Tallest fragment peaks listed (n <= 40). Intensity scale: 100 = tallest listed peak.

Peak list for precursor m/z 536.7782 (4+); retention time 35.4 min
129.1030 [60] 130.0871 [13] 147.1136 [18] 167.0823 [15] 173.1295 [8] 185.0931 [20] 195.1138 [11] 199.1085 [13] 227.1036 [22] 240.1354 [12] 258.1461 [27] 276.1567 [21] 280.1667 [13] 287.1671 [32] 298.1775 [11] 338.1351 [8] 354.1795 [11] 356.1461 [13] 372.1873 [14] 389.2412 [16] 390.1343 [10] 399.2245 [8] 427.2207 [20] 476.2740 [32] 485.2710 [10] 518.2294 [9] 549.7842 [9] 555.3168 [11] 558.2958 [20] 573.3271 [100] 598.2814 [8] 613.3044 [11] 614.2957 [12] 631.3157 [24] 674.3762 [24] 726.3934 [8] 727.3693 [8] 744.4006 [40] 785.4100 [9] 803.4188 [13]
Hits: {"KMEELIKNEPEETPSIEK": 0.99}
Modified residues: none | Calculated mass: 2143.0719 Da | Backbone bonds with an ion: 11 of 17 | Organism: Homo sapiens | Residues whose order the peaks leave open: K1-E4, K7-E9, P10-E11
Explained peaks: 129.1030 (y1-H2O), 130.0871 (y1-NH3), 147.1136 (y1), 167.0823 (internal PS-H2O), 185.0931 (internal PS), 199.1085 (internal TP), 227.1036 (internal EP), 258.1461 (y2-H2O), 276.1567 (y2), 280.1667 (internal PSI-H2O), 287.1671 (y5^2+), 298.1775 (internal PSI), 338.1351 (internal EPE-H2O), 354.1795 (internal KNE-H2O), 356.1461 (internal EPE), 372.1873 (internal KNE), 389.2412 (y3), 390.1343 (internal MEE), 399.2245 (internal TPSI), 427.2207 (internal PSIE), 476.2740 (y4), 485.2710 (internal IKNE), 518.2294 (b4), 549.7842 (b9-NH3^2+), 555.3168 (y5-H2O), 558.2958 (b9^2+), 573.3271 (y5), 613.3044 (b5-H2O), 631.3157 (b5), 674.3762 (y6), 726.3934 (b6-H2O), 727.3693 (b6-NH3), 744.4006 (b6), 785.4100 (y7-H2O), 803.4188 (y7)

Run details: Biological source: Homo sapiens. The sample was digested using trypsin. Precursors were fragmented using HCD.